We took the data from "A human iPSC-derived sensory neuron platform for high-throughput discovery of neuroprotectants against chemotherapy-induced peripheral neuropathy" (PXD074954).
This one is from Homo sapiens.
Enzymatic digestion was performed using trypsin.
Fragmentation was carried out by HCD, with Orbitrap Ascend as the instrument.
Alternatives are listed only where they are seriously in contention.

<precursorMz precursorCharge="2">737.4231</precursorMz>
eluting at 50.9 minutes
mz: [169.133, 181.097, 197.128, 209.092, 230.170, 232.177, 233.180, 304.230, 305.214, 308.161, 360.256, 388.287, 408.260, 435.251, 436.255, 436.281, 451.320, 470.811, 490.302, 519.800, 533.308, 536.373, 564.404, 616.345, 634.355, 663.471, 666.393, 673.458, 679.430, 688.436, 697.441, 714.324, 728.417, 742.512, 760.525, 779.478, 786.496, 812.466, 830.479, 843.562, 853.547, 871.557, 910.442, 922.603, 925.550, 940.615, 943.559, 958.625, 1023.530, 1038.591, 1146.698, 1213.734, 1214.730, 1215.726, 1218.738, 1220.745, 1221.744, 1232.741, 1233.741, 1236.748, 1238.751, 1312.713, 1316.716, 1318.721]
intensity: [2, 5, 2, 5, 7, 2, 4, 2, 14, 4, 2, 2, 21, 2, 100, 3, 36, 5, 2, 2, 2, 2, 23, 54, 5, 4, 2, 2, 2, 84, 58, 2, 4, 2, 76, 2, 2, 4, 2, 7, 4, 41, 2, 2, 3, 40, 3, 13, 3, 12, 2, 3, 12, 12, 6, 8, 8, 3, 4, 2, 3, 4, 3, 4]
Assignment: (tmtpro)-MPT(ph)PVIK(tmtpro) (confident)
PTMs: a TMTpro tag on the N-terminus, phosphorylation on T3 and a TMTpro tag on K7
Formula: C52[13C]14H115N10[15N]4O18PS
Calculated mass: 1472.8323 Da
Precursor error: -0.5 ppm
Intensity explained: 67%
Backbone bonds with an ion: 6 of 6
Protein: Fumarate hydratase, mitochondrial (FH, P07954)
Protein positions: 88-94
Organism: Homo sapiens
Measured neutral mass: 1472.832 Da
Order taken from the database: none
Peak assignments: 169.133: int. PV-CO, 197.128: int. PV, 305.214: tag ion, 408.260: a_1, 436.255: b_1, 451.320: y_1, 470.811: y_6-H3PO4++, 519.800: y_6++, 533.308: b_2, 564.404: y_2, 616.345: b_3-H3PO4, 663.471: y_3, 688.436: prec-H3PO4++, 714.324: b_3, 728.417: prec-H2O++, 742.512: y_4-H2O, 760.525: y_4, 812.466: b_5-H3PO4, 843.562: y_5-H3PO4, 910.442: b_5, 925.550: b_6-H3PO4, 940.615: y_6-H3PO4, 1023.530: b_6, 1038.591: y_6